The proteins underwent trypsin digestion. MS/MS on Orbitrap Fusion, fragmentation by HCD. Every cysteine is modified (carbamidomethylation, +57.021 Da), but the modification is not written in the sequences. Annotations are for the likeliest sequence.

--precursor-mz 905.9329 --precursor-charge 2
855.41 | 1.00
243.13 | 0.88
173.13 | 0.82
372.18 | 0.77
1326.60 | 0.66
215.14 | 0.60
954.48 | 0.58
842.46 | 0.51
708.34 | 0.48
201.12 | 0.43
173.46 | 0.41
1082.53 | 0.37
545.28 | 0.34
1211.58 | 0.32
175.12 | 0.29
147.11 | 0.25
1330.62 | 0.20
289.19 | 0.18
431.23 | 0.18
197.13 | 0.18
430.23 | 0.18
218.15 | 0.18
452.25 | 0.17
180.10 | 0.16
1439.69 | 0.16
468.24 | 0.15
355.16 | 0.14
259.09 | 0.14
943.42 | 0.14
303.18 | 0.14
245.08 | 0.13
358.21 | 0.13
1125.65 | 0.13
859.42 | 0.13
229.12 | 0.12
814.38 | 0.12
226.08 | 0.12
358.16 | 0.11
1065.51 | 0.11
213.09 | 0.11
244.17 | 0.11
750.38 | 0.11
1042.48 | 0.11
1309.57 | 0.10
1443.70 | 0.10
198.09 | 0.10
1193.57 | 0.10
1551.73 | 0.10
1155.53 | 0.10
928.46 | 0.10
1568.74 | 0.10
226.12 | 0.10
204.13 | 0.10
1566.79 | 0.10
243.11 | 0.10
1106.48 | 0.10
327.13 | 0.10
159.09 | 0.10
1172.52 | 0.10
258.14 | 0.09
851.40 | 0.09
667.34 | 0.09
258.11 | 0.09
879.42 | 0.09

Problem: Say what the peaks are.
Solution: 175.12 y1, 303.18 y2, 431.23 y3, 545.28 y4, 708.34 y5, 855.41 y6, 954.48 y7, 1082.53 y8, 1211.58 y9, 1326.60 y10, 1439.69 y11, 1568.74 y12, 243.13 b2, 372.18 b3, 1065.51 y8-NH3, 1193.57 y9-H2O, 1309.57 y10-NH3, 215.14 a2, 201.12 ID-CO internal, 229.12 ID internal, 243.11 NQ internal, 245.08 DE internal, 258.11 EQ internal, 259.09 EE internal, 358.16 EID internal

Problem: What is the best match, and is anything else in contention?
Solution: LEEIDEQVFYNQQR, probability 99%

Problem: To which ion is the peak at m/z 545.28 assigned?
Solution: m/z 545.28, ion y4, the last 4 residues (NQQR), charge 1+.

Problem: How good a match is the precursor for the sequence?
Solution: Against the calculated m/z of 905.9339, the error is -1.2 ppm.

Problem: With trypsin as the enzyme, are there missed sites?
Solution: It has none.